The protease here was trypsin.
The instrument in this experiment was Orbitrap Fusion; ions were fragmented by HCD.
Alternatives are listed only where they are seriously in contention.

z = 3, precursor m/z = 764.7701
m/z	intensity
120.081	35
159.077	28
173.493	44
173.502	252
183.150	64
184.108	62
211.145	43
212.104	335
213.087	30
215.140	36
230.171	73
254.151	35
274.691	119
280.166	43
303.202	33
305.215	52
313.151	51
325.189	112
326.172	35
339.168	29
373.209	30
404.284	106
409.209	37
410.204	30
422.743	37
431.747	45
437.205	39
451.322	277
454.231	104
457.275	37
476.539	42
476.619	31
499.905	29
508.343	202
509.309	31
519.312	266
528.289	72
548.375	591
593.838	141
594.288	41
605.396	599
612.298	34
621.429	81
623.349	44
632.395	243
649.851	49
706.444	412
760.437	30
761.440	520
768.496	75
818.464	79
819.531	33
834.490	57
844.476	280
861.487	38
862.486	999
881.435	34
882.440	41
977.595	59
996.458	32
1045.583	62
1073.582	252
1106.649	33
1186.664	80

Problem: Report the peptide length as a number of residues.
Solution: Peptide length = 16 residues.

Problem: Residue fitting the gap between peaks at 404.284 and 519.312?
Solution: The interval measures 115.028 and matches aspartate (D), residue mass 115.027.

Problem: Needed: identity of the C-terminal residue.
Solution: K (lysine).

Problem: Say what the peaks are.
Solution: y1 +K(+304.21) at 451.322, y2 +P at 548.375, y2++ at 274.691, y3 +G at 605.396, y3++ at 303.202, y4 +T at 706.444, y5 +L at 819.531, y7 +GT at 977.595, y8 +E at 1106.649, b1 +(+304.21)-V at 404.284, b2 +D at 519.312, b3 +I at 632.395, b4 +E at 761.440, b5 +T at 862.486, b7 +PN at 1073.582, b8 +L at 1186.664, b5-H2O at 844.476, a5 at 834.490, a7 at 1045.583, internal-GT at 159.077, internal-PN-CO at 184.108, internal-PN at 212.104, internal-TL at 215.140, internal-TPN at 313.151, internal-PNL at 325.189, internal-GTLT at 373.209, internal-PNLE at 454.231, internal-PNLEGT at 612.298, intact tag at 305.215

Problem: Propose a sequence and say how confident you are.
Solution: (+304.21)-VDIETPNLEGTLTGPK(+304.21)
Confidence: 0.99
Another precursor seems to contribute: (+304.21)-GFNEEDTDTPLFIGK(+304.21) (3+), giving y2 at 508.343, b2 at 509.309, y3 at 621.429, b3 at 623.349, y4 at 768.496, b5 at 881.435, b6 at 996.458